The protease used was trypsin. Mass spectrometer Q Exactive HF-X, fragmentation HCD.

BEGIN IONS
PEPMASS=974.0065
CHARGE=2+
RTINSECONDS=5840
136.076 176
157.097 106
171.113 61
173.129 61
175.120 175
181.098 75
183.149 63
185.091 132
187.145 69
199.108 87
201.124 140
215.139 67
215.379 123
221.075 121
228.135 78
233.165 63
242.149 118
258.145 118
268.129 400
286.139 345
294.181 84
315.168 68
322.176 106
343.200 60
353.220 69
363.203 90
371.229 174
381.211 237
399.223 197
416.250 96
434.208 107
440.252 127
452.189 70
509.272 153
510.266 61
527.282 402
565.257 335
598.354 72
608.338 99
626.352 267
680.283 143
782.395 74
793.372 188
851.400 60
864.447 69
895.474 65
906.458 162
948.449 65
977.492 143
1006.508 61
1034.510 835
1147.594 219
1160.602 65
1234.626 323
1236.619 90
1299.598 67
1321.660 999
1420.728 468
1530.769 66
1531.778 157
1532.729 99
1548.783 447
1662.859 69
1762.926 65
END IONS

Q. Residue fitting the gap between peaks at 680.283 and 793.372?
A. The gap is 113.089, which matches leucine or isoleucine (L/I), residue mass 113.084.

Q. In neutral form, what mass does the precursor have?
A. 1945.998 Da, found by subtracting 1.00728 from the m/z and multiplying the difference by 2.

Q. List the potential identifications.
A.
1. SPTIQVSSIGAIIDMMQR: 0.99

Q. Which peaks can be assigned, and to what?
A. 157.10 (a2); 171.11 (int IG); 173.13 (int SI-CO); 175.12 (y1); 181.10 (int PT-H2O); 185.09 (b2); 187.15 (int TI-CO); 199.11 (int PT); 201.12 (int SI); 215.14 (int TI); 228.14 (int QV); 242.15 (int IQ); 258.15 (a3); 268.13 (b3-H2O); 286.14 (b3); 315.17 (int QVS); 343.20 (int TIQ); 371.23 (a4); 381.21 (b4-H2O); 399.22 (b4); 440.25 (int PTIQ); 509.27 (b5-H2O); 527.28 (b5); 565.26 (y4); 598.35 (a6); 608.34 (b6-H2O); 626.35 (b6); 680.28 (y5); 782.40 (b8-H2O); 793.37 (y6); 906.46 (y7); 977.49 (y8); 1034.51 (y9); 1147.59 (y10); 1234.63 (y11); 1321.66 (y12); 1420.73 (y13); 1530.77 (y14-H2O); 1548.78 (y14); 1762.93 (y16)

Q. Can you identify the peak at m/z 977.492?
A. m/z 977.492 is labelled y8, which refers to the last 8 residues (AIIDMMQR), charge 1+.

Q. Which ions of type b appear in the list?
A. b2, b3, b4, b5 and b6.

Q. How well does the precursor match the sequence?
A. Using the theoretical m/z of 974.0055, one obtains an error of +1.0 ppm.

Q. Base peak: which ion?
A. At m/z 1321.660: y12, corresponding to the last 12 residues (SSIGAIIDMMQR), charge 1+.